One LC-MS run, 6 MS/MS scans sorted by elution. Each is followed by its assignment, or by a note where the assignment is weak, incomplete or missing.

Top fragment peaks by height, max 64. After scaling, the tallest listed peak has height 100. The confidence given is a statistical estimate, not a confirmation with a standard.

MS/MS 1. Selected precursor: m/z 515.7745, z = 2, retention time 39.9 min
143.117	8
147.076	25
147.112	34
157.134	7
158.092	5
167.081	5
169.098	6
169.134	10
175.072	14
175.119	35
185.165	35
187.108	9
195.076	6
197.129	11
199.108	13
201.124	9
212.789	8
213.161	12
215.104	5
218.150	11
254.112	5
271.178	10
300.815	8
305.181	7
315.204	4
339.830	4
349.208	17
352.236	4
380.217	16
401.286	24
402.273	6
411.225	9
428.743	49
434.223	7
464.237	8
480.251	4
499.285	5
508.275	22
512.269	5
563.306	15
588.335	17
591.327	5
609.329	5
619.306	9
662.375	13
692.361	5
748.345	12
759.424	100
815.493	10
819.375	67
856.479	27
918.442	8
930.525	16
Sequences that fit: {"SSPPVVDTTK": "99%"}
Bond coverage: 7 of 9
Fragment ions:
143.117	8	none
147.076	25	a_2
147.112	34	y_1
157.134	7	none
158.092	5	none
167.081	5	none
169.098	6	none
169.134	10	internal-PV-28
175.072	14	b_2
175.119	35	none
185.165	35	none
187.108	9	internal-VD-28
195.076	6	none
197.129	11	internal-PV
199.108	13	none
201.124	9	none
212.789	8	none
213.161	12	none
215.104	5	internal-VD
218.150	11	none
254.112	5	b_3-18
271.178	10	none
300.815	8	none
305.181	7	none
315.204	4	none
339.830	4	none
349.208	17	y_3
352.236	4	none
380.217	16	y_7(2+)
401.286	24	none
402.273	6	none
411.225	9	internal-PVVD
428.743	49	y_8(2+)
434.223	7	none
464.237	8	y_4
480.251	4	none
499.285	5	none
508.275	22	internal-PPVVD
512.269	5	internal-PVVDT
563.306	15	y_5
588.335	17	none
591.327	5	none
609.329	5	internal-PPVVDT
619.306	9	none
662.375	13	y_6
692.361	5	none
748.345	12	none
759.424	100	y_7
815.493	10	none
819.375	67	none
856.479	27	y_8
918.442	8	none
930.525	16	none

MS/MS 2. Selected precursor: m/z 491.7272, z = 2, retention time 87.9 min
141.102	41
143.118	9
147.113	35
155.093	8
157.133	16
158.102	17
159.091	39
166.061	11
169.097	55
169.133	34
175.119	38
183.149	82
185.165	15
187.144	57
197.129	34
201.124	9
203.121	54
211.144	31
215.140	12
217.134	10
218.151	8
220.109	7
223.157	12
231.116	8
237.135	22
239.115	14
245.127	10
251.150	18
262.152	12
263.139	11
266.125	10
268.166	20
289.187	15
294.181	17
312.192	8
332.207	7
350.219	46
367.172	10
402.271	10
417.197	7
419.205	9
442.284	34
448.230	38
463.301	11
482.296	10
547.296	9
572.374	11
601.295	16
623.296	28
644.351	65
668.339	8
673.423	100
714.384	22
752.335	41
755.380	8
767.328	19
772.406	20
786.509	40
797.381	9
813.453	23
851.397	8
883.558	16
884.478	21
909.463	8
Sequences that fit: {"MVEGFFD[Dehydrated]R": "40%", "something unlisted": "60%"}
Fragment ions:
141.102	41	none
143.118	9	none
147.113	35	none
155.093	8	none
157.133	16	none
158.102	17	none
159.091	39	none
166.061	11	none
169.097	55	none
169.133	34	none
175.119	38	y_1
183.149	82	none
185.165	15	none
187.144	57	none
197.129	34	none
201.124	9	none
203.121	54	a_2
211.144	31	none
215.140	12	none
217.134	10	none
218.151	8	none
220.109	7	none
223.157	12	none
231.116	8	b_2
237.135	22	none
239.115	14	none
245.127	10	none
251.150	18	none
262.152	12	none
263.139	11	none
266.125	10	none
268.166	20	none
289.187	15	none
294.181	17	none
312.192	8	none
332.207	7	none
350.219	46	none
367.172	10	none
402.271	10	none
417.197	7	y_7-18(2+)
419.205	9	y_3
442.284	34	none
448.230	38	none
463.301	11	none
482.296	10	none
547.296	9	none
572.374	11	none
601.295	16	none
623.296	28	y_5
644.351	65	none
668.339	8	none
673.423	100	none
714.384	22	none
752.335	41	y_6
755.380	8	none
767.328	19	none
772.406	20	none
786.509	40	none
797.381	9	none
813.453	23	none
851.397	8	y_7
883.558	16	none
884.478	21	none
909.463	8	none

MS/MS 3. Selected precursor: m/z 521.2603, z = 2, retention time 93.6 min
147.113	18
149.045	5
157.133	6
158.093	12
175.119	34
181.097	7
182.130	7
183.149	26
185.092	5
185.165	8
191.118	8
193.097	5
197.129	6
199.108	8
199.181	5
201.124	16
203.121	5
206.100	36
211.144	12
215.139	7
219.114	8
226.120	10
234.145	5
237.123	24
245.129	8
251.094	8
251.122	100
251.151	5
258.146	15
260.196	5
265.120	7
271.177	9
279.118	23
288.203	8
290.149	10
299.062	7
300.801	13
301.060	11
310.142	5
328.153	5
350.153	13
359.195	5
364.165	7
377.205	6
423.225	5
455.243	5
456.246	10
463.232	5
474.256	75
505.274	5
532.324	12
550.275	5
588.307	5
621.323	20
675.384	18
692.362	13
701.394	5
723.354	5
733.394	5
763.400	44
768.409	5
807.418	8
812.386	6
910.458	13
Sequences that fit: {"MFAAFPTT[Formyl]K": "60%", "MFAAFPT[Formyl]TK": "30%"}
Fragment ions for the leading candidate:
147.113	18	y_1
149.045	5	none
157.133	6	none
158.093	12	none
175.119	34	none
181.097	7	internal-PT-18
182.130	7	none
183.149	26	none
185.092	5	none
185.165	8	none
191.118	8	internal-FA-28
193.097	5	none
197.129	6	none
199.108	8	internal-PT
199.181	5	none
201.124	16	none
203.121	5	none
206.100	36	none
211.144	12	none
215.139	7	none
219.114	8	internal-FA
226.120	10	none
234.145	5	none
237.123	24	none
245.129	8	internal-FP
251.094	8	none
251.122	100	a_2
251.151	5	none
258.146	15	y_2-18
260.196	5	none
265.120	7	none
271.177	9	none
279.118	23	b_2
288.203	8	none
290.149	10	internal-FAA
299.062	7	none
300.801	13	none
301.060	11	none
310.142	5	internal-PTT[Formyl]-18
328.153	5	internal-PTT[Formyl]
350.153	13	b_3
359.195	5	y_3-18
364.165	7	none
377.205	6	y_3
423.225	5	none
455.243	5	none
456.246	10	y_4-18
463.232	5	none
474.256	75	y_4
505.274	5	none
532.324	12	none
550.275	5	none
588.307	5	none
621.323	20	y_5
675.384	18	none
692.362	13	y_6
701.394	5	none
723.354	5	none
733.394	5	none
763.400	44	y_7
768.409	5	none
807.418	8	none
812.386	6	none
910.458	13	y_8

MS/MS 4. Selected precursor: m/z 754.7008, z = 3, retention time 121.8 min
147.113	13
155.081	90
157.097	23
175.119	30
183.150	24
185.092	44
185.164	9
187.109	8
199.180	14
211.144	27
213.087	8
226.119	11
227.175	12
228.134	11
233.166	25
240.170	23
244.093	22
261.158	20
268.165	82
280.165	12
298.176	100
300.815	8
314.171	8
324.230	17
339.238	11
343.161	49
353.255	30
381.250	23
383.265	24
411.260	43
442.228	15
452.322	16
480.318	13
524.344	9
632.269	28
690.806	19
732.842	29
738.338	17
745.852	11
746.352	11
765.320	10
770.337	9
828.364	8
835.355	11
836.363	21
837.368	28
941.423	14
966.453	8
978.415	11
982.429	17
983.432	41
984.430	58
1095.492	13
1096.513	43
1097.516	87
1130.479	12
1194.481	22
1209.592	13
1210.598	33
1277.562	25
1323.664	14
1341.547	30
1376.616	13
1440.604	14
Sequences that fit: {"GPLLVQDVVFTDEM[Oxidation]AH[Carbamidomethyl]FDR": "60%", "GPLLVQDVVFTDE[Carbamidomethyl]M[Oxidation]AHFDR": "5%", "something unlisted": "35%"}
Fragment ions for the leading candidate:
147.113	13	none
155.081	90	b_2
157.097	23	none
175.119	30	y_1
183.150	24	none
185.092	44	none
185.164	9	none
187.109	8	none
199.180	14	none
211.144	27	none
213.087	8	none
226.119	11	none
227.175	12	none
228.134	11	none
233.166	25	none
240.170	23	a_3
244.093	22	none
261.158	20	none
268.165	82	b_3
280.165	12	none
298.176	100	none
300.815	8	none
314.171	8	internal-DVV
324.230	17	internal-PLL
339.238	11	none
343.161	49	internal-VQD
353.255	30	a_4
381.250	23	b_4
383.265	24	none
411.260	43	none
442.228	15	internal-VQDV
452.322	16	a_5
480.318	13	b_5
524.344	9	none
632.269	28	none
690.806	19	none
732.842	29	none
738.338	17	none
745.852	11	none
746.352	11	none
765.320	10	none
770.337	9	y_12(2+)
828.364	8	none
835.355	11	none
836.363	21	none
837.368	28	none
941.423	14	y_15(2+)
966.453	8	none
978.415	11	y_7
982.429	17	none
983.432	41	none
984.430	58	none
1095.492	13	none
1096.513	43	none
1097.516	87	none
1130.479	12	y_9-64
1194.481	22	y_9
1209.592	13	none
1210.598	33	none
1277.562	25	none
1323.664	14	none
1341.547	30	y_10
1376.616	13	y_11-64
1440.604	14	y_11

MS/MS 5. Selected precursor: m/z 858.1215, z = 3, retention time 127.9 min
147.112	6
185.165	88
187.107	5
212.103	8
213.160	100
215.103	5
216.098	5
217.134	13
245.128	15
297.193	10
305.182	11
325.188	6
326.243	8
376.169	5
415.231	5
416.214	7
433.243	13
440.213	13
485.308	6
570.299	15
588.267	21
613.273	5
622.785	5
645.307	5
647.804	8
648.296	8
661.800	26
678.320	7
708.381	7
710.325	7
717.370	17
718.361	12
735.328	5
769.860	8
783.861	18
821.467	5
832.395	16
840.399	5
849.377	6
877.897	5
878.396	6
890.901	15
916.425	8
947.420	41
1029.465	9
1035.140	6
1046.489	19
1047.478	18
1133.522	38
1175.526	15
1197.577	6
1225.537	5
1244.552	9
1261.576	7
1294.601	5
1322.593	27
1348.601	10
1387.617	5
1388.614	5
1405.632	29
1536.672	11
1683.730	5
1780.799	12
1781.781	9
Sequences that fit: {"KPLVNNWAC[Carbamidomethyl]NPELTLIAHLPDR via the M+1 peak": "60%", "something unlisted": "40%"}
Fragment ions:
147.112	6	none
185.165	88	none
187.107	5	none
212.103	8	none
213.160	100	none
215.103	5	none
216.098	5	none
217.134	13	none
245.128	15	none
297.193	10	none
305.182	11	none
325.188	6	b_6-17(2+)
326.243	8	none
376.169	5	none
415.231	5	none
416.214	7	none
433.243	13	none
440.213	13	none
485.308	6	none
570.299	15	none
588.267	21	none
613.273	5	none
622.785	5	none
645.307	5	none
647.804	8	none
648.296	8	none
661.800	26	none
678.320	7	none
708.381	7	y_6
710.325	7	none
717.370	17	none
718.361	12	none
735.328	5	none
769.860	8	none
783.861	18	none
821.467	5	y_7
832.395	16	none
840.399	5	none
849.377	6	none
877.897	5	none
878.396	6	none
890.901	15	none
916.425	8	none
947.420	41	none
1029.465	9	none
1035.140	6	none
1046.489	19	none
1047.478	18	none
1133.522	38	none
1175.526	15	none
1197.577	6	b_10
1225.537	5	none
1244.552	9	none
1261.576	7	none
1294.601	5	none
1322.593	27	none
1348.601	10	none
1387.617	5	none
1388.614	5	none
1405.632	29	none
1536.672	11	none
1683.730	5	none
1780.799	12	none
1781.781	9	none

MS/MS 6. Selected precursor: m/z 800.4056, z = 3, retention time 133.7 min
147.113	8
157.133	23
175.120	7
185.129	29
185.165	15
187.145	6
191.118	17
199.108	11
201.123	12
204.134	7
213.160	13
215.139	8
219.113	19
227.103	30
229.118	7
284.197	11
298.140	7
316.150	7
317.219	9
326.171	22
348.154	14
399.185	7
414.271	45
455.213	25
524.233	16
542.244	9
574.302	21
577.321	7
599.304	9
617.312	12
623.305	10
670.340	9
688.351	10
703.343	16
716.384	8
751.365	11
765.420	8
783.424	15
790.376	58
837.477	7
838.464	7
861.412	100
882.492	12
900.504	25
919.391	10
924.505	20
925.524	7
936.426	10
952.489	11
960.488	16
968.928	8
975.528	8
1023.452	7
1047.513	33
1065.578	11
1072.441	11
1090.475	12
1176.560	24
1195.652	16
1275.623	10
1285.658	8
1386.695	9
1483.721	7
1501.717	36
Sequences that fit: {"FHNIM[Oxidation]SNETIGTLSFLTSEIK via the M+1 peak": "80%", "something unlisted": "20%"}
Fragment ions:
147.113	8	y_1
157.133	23	none
175.120	7	none
185.129	29	none
185.165	15	none
187.145	6	none
191.118	17	none
199.108	11	none
201.123	12	none
204.134	7	none
213.160	13	none
215.139	8	none
219.113	19	none
227.103	30	none
229.118	7	none
284.197	11	none
298.140	7	none
316.150	7	none
317.219	9	none
326.171	22	none
348.154	14	none
399.185	7	b_3
414.271	45	none
455.213	25	none
524.233	16	none
542.244	9	none
574.302	21	none
577.321	7	y_5
599.304	9	none
617.312	12	none
623.305	10	none
670.340	9	none
688.351	10	none
703.343	16	none
716.384	8	none
751.365	11	none
765.420	8	none
783.424	15	none
790.376	58	none
837.477	7	y_7
838.464	7	none
861.412	100	none
882.492	12	none
900.504	25	none
919.391	10	none
924.505	20	y_8
925.524	7	none
936.426	10	none
952.489	11	none
960.488	16	none
968.928	8	none
975.528	8	none
1023.452	7	none
1047.513	33	none
1065.578	11	none
1072.441	11	b_9-18
1090.475	12	b_9
1176.560	24	none
1195.652	16	y_11
1275.623	10	none
1285.658	8	none
1386.695	9	none
1483.721	7	none
1501.717	36	none

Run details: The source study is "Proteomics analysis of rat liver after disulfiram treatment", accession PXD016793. Organism(s): Rattus norvegicus. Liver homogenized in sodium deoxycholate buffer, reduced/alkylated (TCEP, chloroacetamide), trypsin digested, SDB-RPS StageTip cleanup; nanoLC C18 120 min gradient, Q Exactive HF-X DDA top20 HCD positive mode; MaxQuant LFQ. Experimental condition: strain: Sprague-Dawley; material: liver; treatment: disulfiram; dose: 100 mg/kg body weight; medium: standard diet; time: 12 weeks. Digestion: trypsin. How were the ions fragmented? By HCD.